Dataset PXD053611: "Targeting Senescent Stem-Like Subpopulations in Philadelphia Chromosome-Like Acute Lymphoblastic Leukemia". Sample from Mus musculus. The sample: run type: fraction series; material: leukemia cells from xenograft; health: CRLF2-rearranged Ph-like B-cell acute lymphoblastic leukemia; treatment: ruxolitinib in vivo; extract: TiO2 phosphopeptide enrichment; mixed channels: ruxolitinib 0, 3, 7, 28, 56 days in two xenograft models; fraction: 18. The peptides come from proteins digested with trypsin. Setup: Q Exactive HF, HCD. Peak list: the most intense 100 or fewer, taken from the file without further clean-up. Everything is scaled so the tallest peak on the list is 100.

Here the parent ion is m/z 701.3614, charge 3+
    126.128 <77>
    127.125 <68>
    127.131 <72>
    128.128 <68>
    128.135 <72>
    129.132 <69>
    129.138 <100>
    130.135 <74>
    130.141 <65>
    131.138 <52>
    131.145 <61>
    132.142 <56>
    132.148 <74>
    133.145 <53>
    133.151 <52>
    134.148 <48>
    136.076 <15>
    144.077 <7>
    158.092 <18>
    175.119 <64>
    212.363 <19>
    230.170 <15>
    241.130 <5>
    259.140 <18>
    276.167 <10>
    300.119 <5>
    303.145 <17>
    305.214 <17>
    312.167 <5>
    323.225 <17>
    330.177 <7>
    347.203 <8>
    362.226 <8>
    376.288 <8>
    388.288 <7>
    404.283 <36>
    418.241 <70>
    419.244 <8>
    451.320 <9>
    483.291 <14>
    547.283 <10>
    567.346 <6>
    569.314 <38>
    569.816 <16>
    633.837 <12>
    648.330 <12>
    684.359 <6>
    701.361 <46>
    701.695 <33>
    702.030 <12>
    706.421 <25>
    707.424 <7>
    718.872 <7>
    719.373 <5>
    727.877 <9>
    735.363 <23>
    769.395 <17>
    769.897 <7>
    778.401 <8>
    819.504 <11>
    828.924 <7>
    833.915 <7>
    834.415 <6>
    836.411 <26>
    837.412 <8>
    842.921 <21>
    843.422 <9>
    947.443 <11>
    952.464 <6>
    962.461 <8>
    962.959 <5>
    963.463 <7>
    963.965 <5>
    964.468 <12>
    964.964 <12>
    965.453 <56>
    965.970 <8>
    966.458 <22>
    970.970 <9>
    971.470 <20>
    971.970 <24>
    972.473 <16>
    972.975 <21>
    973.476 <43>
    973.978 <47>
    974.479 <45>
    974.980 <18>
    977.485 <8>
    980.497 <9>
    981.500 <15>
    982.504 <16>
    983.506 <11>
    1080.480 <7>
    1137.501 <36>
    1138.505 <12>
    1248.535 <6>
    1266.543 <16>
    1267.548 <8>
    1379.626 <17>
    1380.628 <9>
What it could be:
- (tmtpro)-VYRIEGDETSTEAATR (confidence 99%)
Mods: a TMTpro tag on the N-terminus; Theoretical neutral mass: 2101.0612 Da; Precursor mass error: +0.5 ppm; Share of listed intensity explained: 80%; Cleavages seen: 15 of 15; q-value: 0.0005; Stretches of unproven order: none
Ions assigned:
  175.119 y1 +R
  276.167 y2 +T
  347.203 y3 +A
  418.241 y4 +A
  547.283 y5 +E
  648.330 y6 +T
  735.363 y7 +S
  836.411 y8 +T
  965.453 y9 +E
  1080.480 y10 +D
  1137.501 y11 +G
  1266.543 y12 +E
  1379.626 y13 +I
  404.283 b1 +(tmtpro)-V
  567.346 b2 +Y
  362.226 b3^2 +R
  483.291 b5^2 +IE
  569.314 b7^2 +GD
  633.837 b8^2 +E
  684.359 b9^2 +T
  727.877 b10^2 +S
  778.401 b11^2 +T
  842.921 b12^2 +E
  158.092 y1-NH3
  259.140 y2-NH3
  330.177 y3-NH3
  947.443 y9-H2O
  1248.535 y12-H2O
  706.421 b3-NH3
  819.504 b4-NH3
  718.872 b10-H2O^2
  769.395 b11-H2O^2
  833.915 b12-H2O^2
  376.288 a1
  701.361 precursor^3
  136.076 imm(Y)
  305.214 whole tag
  126.128 tag reporter
  127.125 tag reporter
  127.131 tag reporter
  128.128 tag reporter
  128.135 tag reporter
  129.132 tag reporter
  129.138 tag reporter
  130.135 tag reporter
  130.141 tag reporter
  131.138 tag reporter
  131.145 tag reporter
  132.142 tag reporter
  132.148 tag reporter
  133.145 tag reporter
  133.151 tag reporter
  134.148 tag reporter
  419.244 y4+i
  569.816 b7^2+i
  701.695 precursor^3+i
  702.030 precursor^3+2i
  707.424 b3-NH3+i
  719.373 b10-H2O^2+i
  769.897 b11-H2O^2+i
  834.415 b12-H2O^2+i
  837.412 y8+i
  843.422 b12^2+i
  966.458 y9+i
  1138.505 y11+i
  1267.548 y12+i
  1380.628 y13+i